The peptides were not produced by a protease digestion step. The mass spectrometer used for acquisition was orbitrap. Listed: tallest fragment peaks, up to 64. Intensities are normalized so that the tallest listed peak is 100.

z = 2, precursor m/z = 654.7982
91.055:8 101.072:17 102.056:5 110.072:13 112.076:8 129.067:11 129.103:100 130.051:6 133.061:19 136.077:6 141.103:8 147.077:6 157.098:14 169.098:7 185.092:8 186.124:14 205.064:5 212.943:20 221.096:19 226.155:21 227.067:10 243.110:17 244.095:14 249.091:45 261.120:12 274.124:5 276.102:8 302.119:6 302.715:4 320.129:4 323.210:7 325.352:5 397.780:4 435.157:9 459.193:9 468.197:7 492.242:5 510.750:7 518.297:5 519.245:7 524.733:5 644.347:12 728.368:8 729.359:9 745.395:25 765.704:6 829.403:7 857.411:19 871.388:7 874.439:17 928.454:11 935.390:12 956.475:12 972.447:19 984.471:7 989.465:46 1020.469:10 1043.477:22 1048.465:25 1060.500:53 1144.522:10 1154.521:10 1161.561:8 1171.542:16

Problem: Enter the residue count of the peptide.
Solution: Residue count: 11.

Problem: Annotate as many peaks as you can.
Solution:
| m/z | ion |
|---|---|
| 133.061 | y(1) |
| 261.120 | y(2) |
| 644.347 | y(5) |
| 745.395 | y(6) |
| 874.439 | y(7) |
| 989.465 | y(8) |
| 1060.500 | y(9) |
| 1161.561 | y(10) |
| 249.091 | b(2) |
| 320.129 | b(3) |
| 435.157 | b(4) |
| 935.390 | b(8) |
| 468.197 | b(8)^2 |
| 1048.465 | b(9) |
| 524.733 | b(9)^2 |
| 243.110 | y(2)-H2O |
| 244.095 | y(2)-NH3 |
| 728.368 | y(6)-NH3 |
| 857.411 | y(7)-NH3 |
| 972.447 | y(8)-NH3 |
| 1043.477 | y(9)-NH3 |
| 1144.522 | y(10)-NH3 |
| 185.092 | b(2)-CH4SO |
| 302.119 | b(3)-H2O |
| 871.388 | b(8)-CH4SO |
| 459.193 | b(8)-H2O^2 |
| 984.471 | b(9)-CH4SO |
| 221.096 | a(2) |
| 101.072 | imm. Q |
| 102.056 | imm. E |

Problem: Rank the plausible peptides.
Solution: M[+15.9949]TADETRNLQN, probability 99%

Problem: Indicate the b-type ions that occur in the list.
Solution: b2, b3, b4, b8 and b9.

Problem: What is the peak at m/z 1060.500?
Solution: m/z 1060.500 is assigned as y(9), that is, the last 9 residues (ADETRNLQN), charge 1+.